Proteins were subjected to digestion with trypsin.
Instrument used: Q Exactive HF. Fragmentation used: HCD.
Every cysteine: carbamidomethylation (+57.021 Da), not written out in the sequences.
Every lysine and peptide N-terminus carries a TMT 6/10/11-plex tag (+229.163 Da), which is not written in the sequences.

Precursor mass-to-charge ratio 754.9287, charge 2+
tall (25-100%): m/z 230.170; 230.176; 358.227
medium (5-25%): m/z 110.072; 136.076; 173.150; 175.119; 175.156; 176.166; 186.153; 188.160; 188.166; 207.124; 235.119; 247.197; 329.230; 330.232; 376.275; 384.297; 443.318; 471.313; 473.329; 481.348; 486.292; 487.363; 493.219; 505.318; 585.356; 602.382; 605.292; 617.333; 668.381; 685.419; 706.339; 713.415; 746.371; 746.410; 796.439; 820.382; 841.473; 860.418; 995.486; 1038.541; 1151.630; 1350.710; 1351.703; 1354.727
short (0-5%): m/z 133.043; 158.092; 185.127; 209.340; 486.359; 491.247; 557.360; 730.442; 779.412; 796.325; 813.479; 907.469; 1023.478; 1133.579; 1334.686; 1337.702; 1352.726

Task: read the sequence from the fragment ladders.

Since the precursor at m/z 754.9287 has charge 2+, its neutral mass is 1507.843 Da.

From a start of water plus a proton (19.018), the y ions read from the C-terminal end:
y1 376.275: +357.257 = K(+229.16)
y2 505.318: +129.043 = E
y3 668.381: +163.063 = Y
y4 796.439: +128.058 = Q
y6 1038.541: +242.102 = possibly N + Q (order not shown)
y7 1151.630: +113.089 = L/I
Taking the last y ion from MH+ leaves 357.22 = Q with the terminal +229.16

From the N-terminus, the b series, with one proton (1.007) as its origin:
b1 358.227: +357.220 = Q with the terminal +229.16
b2 471.313: +113.086 = L/I
b3 585.356: +114.043 = N
b4 713.415: +128.059 = Q
b5 841.473: +128.058 = Q
b7 1133.579: +292.106 = possibly E + Y (order not shown)
Remainder from the last b ion to MH+ minus water: 357.26 = K(+229.16)

We match the spectrum to QLNQQYEK, calculated mass 1507.840 Da. The steps do not tell L from I, so the letters chosen there are not shown by the ladders.

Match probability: 0.99
Fragment assignments:
* 136.076 = imm Y
* 230.170 = whole tag
* 330.232 = a1
* 358.227 = b1
* 376.275 = y1
* 443.318 = a2
* 471.313 = b2
* 505.318 = y2
* 557.360 = a3
* 585.356 = b3
* 668.381 = y3
* 685.419 = a4
* 713.415 = b4
* 746.410 = parent-NH3++
* 779.412 = y4-NH3
* 796.439 = y4
* 813.479 = a5
* 841.473 = b5
* 907.469 = y5-NH3
* 1038.541 = y6
* 1133.579 = b7
* 1151.630 = y7